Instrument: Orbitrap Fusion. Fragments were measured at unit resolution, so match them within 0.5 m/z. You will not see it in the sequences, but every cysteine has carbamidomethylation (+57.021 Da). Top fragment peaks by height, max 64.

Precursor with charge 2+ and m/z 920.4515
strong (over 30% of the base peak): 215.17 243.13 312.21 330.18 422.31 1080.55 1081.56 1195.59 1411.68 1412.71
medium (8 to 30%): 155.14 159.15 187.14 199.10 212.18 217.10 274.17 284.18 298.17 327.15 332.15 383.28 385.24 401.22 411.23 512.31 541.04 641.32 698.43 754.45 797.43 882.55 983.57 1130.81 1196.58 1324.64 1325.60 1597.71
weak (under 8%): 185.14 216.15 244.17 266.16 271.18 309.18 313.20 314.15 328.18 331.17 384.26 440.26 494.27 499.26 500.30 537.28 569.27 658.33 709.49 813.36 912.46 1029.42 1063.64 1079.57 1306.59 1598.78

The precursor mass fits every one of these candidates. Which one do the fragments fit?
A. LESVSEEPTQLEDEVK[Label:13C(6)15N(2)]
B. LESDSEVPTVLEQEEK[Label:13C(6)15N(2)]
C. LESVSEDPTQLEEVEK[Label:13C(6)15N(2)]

Answer: C, LESVSEDPTQLEEVEK[Label:13C(6)15N(2)].

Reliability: firm
Fragment matches: 155.14: y1; 215.17: a2; 243.13: b2; 266.16: y2-H2O; 284.18: y2; 312.21: b3-H2O; 330.18: b3; 383.28: y3; 401.22: a4; 411.23: b4-H2O; 494.27: y4-H2O; 499.26: b5-NH3; 512.31: y4; 541.04: y9^2; 641.32: y5; 754.45: y6; 882.55: y7; 983.57: y8; 1063.64: y9-NH3; 1080.55: y9; 1081.56: y9 isotope; 1195.59: y10; 1196.58: y10 isotope; 1306.59: y11-H2O; 1324.64: y11; 1325.60: y11 isotope; 1411.68: y12; 1412.71: y12 isotope; 1597.71: y14; 1598.78: y14 isotope